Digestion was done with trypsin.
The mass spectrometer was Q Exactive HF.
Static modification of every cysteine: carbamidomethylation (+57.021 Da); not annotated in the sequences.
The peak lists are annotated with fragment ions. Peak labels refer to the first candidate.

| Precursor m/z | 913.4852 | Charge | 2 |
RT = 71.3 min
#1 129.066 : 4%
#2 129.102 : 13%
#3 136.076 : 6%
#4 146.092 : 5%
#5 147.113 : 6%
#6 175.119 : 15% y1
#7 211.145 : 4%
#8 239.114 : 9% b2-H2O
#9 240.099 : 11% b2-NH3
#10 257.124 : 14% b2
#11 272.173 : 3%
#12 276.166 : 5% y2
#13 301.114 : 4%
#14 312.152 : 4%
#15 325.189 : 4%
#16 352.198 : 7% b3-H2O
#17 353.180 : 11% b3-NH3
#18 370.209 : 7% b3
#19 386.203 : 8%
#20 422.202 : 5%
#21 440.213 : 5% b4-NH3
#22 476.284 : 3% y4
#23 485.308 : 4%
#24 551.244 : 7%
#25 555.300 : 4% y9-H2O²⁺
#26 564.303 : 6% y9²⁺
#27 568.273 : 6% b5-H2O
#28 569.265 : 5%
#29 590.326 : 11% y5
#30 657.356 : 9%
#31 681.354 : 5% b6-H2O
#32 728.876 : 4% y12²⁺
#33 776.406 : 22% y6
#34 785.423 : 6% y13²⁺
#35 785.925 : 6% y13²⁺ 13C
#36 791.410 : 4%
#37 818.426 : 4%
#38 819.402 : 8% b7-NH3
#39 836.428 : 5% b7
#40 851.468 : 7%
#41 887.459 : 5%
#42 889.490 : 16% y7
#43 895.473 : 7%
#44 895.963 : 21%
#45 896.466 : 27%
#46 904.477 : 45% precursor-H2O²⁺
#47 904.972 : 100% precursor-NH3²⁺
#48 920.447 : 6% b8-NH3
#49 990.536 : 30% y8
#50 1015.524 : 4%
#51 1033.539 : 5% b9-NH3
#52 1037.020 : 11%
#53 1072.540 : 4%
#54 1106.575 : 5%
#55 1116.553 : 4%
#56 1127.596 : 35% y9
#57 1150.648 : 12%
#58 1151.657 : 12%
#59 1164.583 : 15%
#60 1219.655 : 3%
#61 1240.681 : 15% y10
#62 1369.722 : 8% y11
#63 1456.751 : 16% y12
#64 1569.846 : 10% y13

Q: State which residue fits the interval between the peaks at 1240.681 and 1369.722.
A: Delta = 129.041; match: glutamate (E) (residue mass 129.043).

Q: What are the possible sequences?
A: QQLSELHTLWNTVTR
Estimated confidence: secure
Other candidates: none

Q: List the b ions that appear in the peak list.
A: b2, b3 and b7.

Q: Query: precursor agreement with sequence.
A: Expected m/z 913.4814; deviation +4.2 ppm.

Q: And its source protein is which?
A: Microtubule-actin cross-linking factor 1 (A0A7M7Q4I4), residues 7407 to 7421.

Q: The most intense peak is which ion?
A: At m/z 904.972 the ion is precursor-NH3²⁺, which denotes the whole peptide after loss of ammonia.